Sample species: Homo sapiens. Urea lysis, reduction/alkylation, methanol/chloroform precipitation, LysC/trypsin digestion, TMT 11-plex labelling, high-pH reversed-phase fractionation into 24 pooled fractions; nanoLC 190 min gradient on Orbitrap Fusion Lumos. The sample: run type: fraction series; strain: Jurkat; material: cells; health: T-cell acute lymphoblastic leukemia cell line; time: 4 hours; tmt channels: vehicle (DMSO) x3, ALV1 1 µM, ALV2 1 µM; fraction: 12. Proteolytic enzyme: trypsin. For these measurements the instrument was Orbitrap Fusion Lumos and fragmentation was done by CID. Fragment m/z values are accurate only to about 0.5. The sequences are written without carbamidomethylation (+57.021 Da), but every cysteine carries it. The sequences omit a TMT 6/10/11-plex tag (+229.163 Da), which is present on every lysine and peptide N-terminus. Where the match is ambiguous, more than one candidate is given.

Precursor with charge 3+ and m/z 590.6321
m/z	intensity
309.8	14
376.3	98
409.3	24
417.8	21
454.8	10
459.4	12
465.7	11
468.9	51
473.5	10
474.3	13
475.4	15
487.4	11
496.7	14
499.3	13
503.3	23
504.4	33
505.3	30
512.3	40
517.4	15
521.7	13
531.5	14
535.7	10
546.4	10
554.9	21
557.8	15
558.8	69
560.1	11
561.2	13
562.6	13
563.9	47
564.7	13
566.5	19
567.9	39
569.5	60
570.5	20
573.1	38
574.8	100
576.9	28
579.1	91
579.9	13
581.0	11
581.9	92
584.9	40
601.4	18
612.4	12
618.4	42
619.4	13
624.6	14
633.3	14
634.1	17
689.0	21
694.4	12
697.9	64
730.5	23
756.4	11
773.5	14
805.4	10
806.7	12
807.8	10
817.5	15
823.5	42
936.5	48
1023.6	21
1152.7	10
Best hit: EM[Oxidation]GMEISENQK (tentative, 60%); else EMGM[Oxidation]EISENQK (tentative, 40%)
Protein match: Spermatogenesis-associated protein 13 (SPATA13, Q96N96) | Protein positions: 568-578 | Measured neutral mass: 1768.874 Da
Fragment assignments for the first candidate:
309.8	14	y3++
376.3	98	y1+
409.3	24	?
417.8	21	y5++
454.8	10	?
459.4	12	?
465.7	11	?
468.9	51	b6++
473.5	10	?
474.3	13	y6++
475.4	15	?
487.4	11	y2-NH3+
496.7	14	?
499.3	13	?
503.3	23	b7-H2O++
504.4	33	y2+
505.3	30	?
512.3	40	b7++
517.4	15	?
521.7	13	?
531.5	14	?
535.7	10	?
546.4	10	?
554.9	21	?
557.8	15	?
558.8	69	?
560.1	11	?
561.2	13	?
562.6	13	?
563.9	47	?
564.7	13	?
566.5	19	?
567.9	39	b8-H2O++
569.5	60	?
570.5	20	?
573.1	38	?
574.8	100	?
576.9	28	b8++
579.1	91	?
579.9	13	?
581.0	11	?
581.9	92	?
584.9	40	p-H2O+++
601.4	18	y3-NH3+
612.4	12	?
618.4	42	y3+
619.4	13	y3+ 13C
624.6	14	?
633.3	14	?
634.1	17	b9++
689.0	21	b10-H2O++
694.4	12	b4+
697.9	64	b10++
730.5	23	?
756.4	11	?
773.5	14	?
805.4	10	b5-H2O+
806.7	12	?
807.8	10	?
817.5	15	?
823.5	42	b5+
936.5	48	b6+
1023.6	21	b7+
1152.7	10	b8+